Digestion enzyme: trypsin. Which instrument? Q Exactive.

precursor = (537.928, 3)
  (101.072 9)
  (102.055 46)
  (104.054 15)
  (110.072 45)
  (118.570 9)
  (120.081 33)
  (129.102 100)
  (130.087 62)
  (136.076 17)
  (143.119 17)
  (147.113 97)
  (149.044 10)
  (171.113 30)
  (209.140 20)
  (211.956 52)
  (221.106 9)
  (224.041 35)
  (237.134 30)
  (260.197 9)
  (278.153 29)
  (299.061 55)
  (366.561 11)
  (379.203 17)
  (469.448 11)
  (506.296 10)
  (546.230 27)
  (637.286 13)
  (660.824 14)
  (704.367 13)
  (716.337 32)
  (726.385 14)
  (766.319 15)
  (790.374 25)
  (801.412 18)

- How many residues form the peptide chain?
  A total of 13 residues.

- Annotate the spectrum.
  y1 +K = 147.113, y2 +M = 278.153, y3 +T = 379.203, y5 +EE = 637.286, y6 +E = 766.319, y11++ = 660.824, y1-H2O = 129.102, y1-NH3 = 130.087, b4-NH3 = 546.230, b6-NH3 = 716.337, a1 = 101.072, Imm-E = 102.055, Imm-M = 104.054, Imm-Y = 136.076

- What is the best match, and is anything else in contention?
  1) QYDRLGLEEETMK 0.99

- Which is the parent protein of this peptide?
  HPr kinase/phosphorylase (hprK, O34483), residues 240 to 252.

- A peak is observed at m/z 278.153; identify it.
  The ion at m/z 278.153 is y2, corresponding to the last 2 residues (MK), charge 1+.

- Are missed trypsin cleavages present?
  After R4; 1 in total.

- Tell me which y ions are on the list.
  y1, y2, y3, y5, y6 and y11.